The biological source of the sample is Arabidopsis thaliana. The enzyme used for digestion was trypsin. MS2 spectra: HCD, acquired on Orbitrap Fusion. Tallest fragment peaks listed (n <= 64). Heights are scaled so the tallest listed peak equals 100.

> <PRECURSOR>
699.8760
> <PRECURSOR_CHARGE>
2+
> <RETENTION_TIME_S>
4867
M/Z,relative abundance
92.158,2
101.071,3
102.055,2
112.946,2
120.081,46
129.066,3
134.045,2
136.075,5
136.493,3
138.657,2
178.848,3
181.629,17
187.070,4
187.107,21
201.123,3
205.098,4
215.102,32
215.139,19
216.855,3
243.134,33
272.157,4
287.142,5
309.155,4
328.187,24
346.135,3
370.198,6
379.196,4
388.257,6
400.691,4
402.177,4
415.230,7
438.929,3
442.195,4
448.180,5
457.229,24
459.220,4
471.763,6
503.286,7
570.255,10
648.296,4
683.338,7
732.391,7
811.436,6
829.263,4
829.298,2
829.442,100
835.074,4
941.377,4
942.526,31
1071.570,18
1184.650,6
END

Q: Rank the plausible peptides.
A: DVIELPTQDQLK
Assignment confidence: secure, 99%
Other candidates: none found

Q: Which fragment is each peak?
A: 101.071 imm Q; 102.055 imm E; 187.107 a2; 215.102 b2; 215.139 internal IE-CO; 243.134 internal IE; 328.187 b3; 388.257 y3; 415.230 y7^2; 442.195 internal PTQD; 457.229 b4; 471.763 y8^2; 503.286 y4; 570.255 internal PTQDQ; 683.338 internal PTQDQL; 732.391 y6; 811.436 y7-H2O; 829.442 y7; 942.526 y8; 1071.570 y9; 1184.650 y10